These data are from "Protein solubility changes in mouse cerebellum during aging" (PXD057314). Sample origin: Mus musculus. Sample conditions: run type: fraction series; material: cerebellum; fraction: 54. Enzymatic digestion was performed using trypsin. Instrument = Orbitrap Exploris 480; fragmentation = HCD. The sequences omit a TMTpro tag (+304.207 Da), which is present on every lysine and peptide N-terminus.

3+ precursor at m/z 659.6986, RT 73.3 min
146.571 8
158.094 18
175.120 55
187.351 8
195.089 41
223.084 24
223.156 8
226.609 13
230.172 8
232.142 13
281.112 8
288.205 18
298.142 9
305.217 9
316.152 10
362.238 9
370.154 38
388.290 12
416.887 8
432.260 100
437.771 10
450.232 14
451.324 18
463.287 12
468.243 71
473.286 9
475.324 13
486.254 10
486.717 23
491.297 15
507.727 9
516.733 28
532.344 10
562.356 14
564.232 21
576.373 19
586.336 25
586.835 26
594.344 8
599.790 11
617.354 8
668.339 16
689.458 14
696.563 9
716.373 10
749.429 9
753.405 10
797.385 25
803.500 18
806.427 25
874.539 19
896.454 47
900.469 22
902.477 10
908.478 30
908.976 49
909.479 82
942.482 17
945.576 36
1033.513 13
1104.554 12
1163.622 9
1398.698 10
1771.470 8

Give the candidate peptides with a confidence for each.
GTVEDVISRNEIQGR
Chance of being right: 0.99
Alternatives: none

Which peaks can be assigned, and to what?
mz,ion
175.12,y1
586.84,y10^2 iso1
586.34,y10^2
806.43,b5
158.09,y1-NH3
942.48,y8-NH3
562.36,b3
232.14,y2
463.29,b2
716.37,y6
1398.70,y12-NH3
305.22,tag ion
362.24,b1
473.29,y4
Probably mixed in: GITINAAHVEYSTAAR/3 at m/z 660.03, with b2 475.32, b3 576.37, y6 668.34, b4 689.46, y7 797.39, b5 803.50, b6 874.54, y8 896.45, b7 945.58, y9 1033.51, y10 1104.55